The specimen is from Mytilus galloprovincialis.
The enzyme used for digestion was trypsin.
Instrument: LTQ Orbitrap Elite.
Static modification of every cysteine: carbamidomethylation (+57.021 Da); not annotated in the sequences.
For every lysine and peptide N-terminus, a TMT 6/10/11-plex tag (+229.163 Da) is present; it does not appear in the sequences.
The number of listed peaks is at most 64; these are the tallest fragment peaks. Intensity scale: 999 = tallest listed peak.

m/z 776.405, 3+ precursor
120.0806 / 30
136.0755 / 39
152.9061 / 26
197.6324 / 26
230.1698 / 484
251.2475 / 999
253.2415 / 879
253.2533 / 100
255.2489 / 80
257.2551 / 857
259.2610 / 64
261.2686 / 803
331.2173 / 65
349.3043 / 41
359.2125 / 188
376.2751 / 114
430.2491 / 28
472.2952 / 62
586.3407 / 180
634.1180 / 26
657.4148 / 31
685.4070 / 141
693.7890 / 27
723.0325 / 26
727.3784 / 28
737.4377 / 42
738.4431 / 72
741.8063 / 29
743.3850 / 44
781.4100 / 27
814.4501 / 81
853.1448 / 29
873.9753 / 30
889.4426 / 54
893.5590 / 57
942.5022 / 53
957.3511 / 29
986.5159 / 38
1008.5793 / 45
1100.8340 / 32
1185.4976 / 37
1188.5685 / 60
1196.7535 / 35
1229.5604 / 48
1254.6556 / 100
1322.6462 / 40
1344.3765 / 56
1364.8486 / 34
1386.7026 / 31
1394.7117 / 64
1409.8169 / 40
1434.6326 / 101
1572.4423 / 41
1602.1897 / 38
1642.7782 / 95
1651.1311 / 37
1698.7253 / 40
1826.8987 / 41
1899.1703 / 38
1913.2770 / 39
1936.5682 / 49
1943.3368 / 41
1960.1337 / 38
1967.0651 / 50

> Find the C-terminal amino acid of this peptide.
Lysine, K.

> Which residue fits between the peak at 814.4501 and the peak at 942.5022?
Here the gap is 128.0521, a match for glutamine (Q) with its residue mass of 128.0586.

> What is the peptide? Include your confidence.
EINVEQMDMDCKK
Certainty: 0.99

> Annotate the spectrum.
- intact tag, 230.1698
- a1, 331.2173
- b1, 359.2125
- y1, 376.2751
- b2, 472.2952
- b3, 586.3407
- a4, 657.4148
- b4, 685.4070
- b5, 814.4501
- y3, 893.5590
- b6, 942.5022
- y4, 1008.5793
- b8, 1188.5685
- y6, 1254.6556
- b10, 1434.6326
- y9, 1642.7782

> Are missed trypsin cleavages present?
1, namely after K12.

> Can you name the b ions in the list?
b1, b2, b3, b4, b5, b6, b8 and b10.

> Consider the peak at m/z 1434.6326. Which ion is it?
You are looking at b10 at m/z 1434.6326, which corresponds to the first 10 residues (EINVEQMDMD), charge 1+.